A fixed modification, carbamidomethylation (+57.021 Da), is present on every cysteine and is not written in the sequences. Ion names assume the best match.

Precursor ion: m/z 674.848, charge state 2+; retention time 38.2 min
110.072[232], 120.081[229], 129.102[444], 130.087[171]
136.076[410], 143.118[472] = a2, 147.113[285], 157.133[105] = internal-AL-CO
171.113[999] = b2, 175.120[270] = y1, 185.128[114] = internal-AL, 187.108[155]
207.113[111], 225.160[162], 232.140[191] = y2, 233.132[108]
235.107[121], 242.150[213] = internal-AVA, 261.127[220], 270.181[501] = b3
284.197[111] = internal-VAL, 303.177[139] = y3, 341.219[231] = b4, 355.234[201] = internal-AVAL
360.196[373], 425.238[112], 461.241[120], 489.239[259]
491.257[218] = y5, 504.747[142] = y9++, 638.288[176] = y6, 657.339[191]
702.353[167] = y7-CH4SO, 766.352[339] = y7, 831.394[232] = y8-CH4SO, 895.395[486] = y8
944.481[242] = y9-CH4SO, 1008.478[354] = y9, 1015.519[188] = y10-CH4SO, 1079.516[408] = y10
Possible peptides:
1. VAVALEQM[Oxidation]STAGR [99%]
Modified residues: oxidation on M8 | Calculated monoisotopic mass: 1347.6816 Da | Intensity explained: 64% | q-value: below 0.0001 | Source protein: Similar to Cytochrome b5 reductase 4 (Esi_0302_0008, D7FWC5) | Order not fixed by the main ion series: V1-A2, S9-T10

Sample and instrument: The sample was sourced from Ectocarpus siliculosus. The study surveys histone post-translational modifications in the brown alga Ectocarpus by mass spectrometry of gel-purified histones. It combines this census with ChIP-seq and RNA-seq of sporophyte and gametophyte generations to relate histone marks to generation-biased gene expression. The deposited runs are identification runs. Enzyme: trypsin. The instrument in this experiment was Q Exactive HF-X; ions were fragmented by HCD.